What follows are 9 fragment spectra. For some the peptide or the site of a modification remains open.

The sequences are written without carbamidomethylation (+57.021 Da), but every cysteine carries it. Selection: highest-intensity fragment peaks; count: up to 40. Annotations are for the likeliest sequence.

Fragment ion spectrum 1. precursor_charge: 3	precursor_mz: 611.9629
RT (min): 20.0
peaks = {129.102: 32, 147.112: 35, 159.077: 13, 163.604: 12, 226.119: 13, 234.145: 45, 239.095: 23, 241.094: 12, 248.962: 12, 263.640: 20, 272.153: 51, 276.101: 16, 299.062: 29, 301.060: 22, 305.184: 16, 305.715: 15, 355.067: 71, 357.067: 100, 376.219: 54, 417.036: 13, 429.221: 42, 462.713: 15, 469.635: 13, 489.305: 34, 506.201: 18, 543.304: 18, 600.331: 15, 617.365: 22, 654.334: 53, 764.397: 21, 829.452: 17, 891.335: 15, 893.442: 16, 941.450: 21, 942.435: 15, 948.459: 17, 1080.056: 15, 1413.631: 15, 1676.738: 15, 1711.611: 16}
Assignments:
147.112: y1 +K
234.145: y2 +S
305.184: y3 +A
376.219: y4 +A
489.305: y5 +I
617.365: y6 +Q
764.397: y7 +M[Oxidation]
893.442: y8 +E
159.077: b2 +TG
429.221: b4 +RN
263.640: b5²⁺ +P
654.334: b6 +Q
941.450: b9 +TGE
129.102: y1-H2O
600.331: y6-NH3
462.713: b9-NH3²⁺
226.119: PQ internal
276.101: M[Oxidation]Q internal
Best candidate: TGRNPQTGEEM[Oxidation]QIAASK
Match probability: 99%

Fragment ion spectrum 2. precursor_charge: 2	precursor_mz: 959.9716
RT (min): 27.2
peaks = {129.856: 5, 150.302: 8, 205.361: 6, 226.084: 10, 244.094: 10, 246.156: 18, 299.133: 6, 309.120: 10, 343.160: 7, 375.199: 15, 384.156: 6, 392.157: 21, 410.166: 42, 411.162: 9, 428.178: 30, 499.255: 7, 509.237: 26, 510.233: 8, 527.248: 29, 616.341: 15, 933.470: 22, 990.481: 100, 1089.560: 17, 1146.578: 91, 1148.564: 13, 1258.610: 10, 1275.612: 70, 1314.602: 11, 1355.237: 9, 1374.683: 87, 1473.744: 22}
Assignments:
246.156: y2 +AR
375.199: y3 +E
616.341: y5 +QI
933.470: y8 +STE
990.481: y9 +G
1089.560: y10 +V
1146.578: y11 +G
1275.612: y12 +E
1374.683: y13 +V
1473.744: y14 +V
244.094: b2 +EN
1258.610: y12-NH3
226.084: b2-H2O
428.178: b4-H2O
527.248: b5-H2O
343.160: EGVG internal
Best candidate: ENTTVVEGVGSTEQIEAR
Match probability: 99%

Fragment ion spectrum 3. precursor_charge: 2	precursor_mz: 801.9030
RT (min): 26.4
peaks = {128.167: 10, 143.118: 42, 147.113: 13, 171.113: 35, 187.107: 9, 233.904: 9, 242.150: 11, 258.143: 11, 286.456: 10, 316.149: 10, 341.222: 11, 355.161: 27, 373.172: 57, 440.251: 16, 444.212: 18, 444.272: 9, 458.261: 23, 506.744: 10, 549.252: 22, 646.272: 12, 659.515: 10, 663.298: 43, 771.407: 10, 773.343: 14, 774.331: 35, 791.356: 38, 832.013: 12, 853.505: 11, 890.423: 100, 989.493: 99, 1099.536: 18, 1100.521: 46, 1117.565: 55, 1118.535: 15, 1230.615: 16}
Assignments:
147.113: y1 +K
549.252: y5
663.298: y6 +N
791.356: y7 +Q
890.423: y8 +V
989.493: y9 +V
171.113: b2 +GI
258.143: b3 +S
373.172: b4 +D
646.272: y6-NH3
773.343: y7-H2O
774.331: y7-NH3
1099.536: y10-H2O
1100.521: y10-NH3
355.161: b4-H2O
143.118: a2
242.150: IQ internal
316.149: ISD internal
444.212: SDIQ internal
Best candidate: GISDIQVVQNGSEEK
Match probability: 99%

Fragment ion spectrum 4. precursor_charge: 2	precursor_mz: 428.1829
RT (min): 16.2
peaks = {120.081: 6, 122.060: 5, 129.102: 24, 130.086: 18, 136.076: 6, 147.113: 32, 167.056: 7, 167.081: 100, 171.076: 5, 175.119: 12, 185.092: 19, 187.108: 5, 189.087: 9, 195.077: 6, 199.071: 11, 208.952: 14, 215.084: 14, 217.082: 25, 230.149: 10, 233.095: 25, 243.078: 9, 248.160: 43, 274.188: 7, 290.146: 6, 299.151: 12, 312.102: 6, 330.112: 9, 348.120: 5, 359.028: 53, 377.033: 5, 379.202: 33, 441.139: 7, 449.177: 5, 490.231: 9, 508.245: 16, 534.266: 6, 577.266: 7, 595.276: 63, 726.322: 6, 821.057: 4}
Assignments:
147.113: y1 +K
248.160: y2 +T
379.202: y3 +M
508.245: y4 +E
595.276: y5 +S
726.322: y6 +M
348.120: b3 +EMS
129.102: y1-H2O
130.086: y1-NH3
230.149: y2-H2O
490.231: y4-H2O
577.266: y5-H2O
243.078: b2-H2O
330.112: b3-H2O
233.095: a2
189.087: SE-CO internal
199.071: SE-H2O internal
217.082: SE internal
Best candidate: EMSEMTK
Match probability: 98%

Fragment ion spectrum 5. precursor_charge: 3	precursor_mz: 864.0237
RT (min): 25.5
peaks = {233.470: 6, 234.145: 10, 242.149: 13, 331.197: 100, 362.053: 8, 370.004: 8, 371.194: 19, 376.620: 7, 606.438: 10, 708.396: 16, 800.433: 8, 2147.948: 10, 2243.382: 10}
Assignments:
234.145: y2 +SK
331.197: y3 +P
242.149: b2 +LQ
371.194: b3 +E
Best candidate: LQELSSEGGSDMSCTDESCSVPSK
Match probability: 60%
Close rivals: something else (40%)

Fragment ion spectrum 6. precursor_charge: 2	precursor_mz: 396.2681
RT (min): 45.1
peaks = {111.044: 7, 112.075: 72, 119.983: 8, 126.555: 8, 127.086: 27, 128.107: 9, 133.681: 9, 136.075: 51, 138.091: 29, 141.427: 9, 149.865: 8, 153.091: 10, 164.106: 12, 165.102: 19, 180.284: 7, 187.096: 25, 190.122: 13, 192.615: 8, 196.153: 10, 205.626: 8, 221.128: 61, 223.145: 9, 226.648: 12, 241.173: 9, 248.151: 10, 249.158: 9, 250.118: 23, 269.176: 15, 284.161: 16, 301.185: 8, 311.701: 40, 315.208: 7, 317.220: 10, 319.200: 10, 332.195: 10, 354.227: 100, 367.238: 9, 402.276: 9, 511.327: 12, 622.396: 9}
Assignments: none made
Best candidate: no reliable match

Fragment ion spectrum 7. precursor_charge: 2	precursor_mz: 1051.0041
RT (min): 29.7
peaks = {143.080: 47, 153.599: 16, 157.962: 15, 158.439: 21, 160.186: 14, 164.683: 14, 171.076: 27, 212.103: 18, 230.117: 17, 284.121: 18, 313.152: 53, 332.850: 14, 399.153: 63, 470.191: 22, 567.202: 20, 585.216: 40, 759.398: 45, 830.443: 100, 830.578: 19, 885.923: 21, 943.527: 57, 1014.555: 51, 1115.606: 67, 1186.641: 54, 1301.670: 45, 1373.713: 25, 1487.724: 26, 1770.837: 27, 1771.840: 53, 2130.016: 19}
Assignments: none made
Best candidate: none found

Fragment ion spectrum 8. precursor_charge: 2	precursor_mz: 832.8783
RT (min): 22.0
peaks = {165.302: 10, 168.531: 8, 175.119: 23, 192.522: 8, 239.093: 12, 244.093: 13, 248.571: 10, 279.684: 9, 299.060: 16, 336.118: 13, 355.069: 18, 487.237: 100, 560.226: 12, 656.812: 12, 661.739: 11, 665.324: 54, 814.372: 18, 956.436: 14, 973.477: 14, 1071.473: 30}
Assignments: none made
Best candidate: unknown

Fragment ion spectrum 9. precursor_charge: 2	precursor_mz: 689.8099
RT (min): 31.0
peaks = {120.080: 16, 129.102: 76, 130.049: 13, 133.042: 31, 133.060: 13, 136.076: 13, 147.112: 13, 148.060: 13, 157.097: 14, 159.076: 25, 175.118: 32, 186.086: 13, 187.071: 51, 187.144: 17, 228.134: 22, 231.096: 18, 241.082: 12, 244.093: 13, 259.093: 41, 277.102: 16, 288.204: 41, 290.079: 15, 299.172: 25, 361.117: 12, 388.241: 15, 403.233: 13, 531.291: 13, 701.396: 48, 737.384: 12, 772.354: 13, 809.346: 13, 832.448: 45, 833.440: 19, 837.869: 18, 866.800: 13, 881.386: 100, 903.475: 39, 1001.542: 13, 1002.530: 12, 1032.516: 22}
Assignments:
175.118: y1 +R
288.204: y2 +L
403.233: y3 +D
531.291: y4 +Q
701.396: y6 +GI
903.475: y8 +AM
1032.516: y9 +E
187.071: b2 +DA
159.076: a2
299.172: GIQ internal
361.117: ACE internal
133.042: imm. C(cam)
Best candidate: DACEAMGIQDLR
Match probability: 99%

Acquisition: Digestion: trypsin. Which instrument and fragmentation? Q Exactive HF and HCD.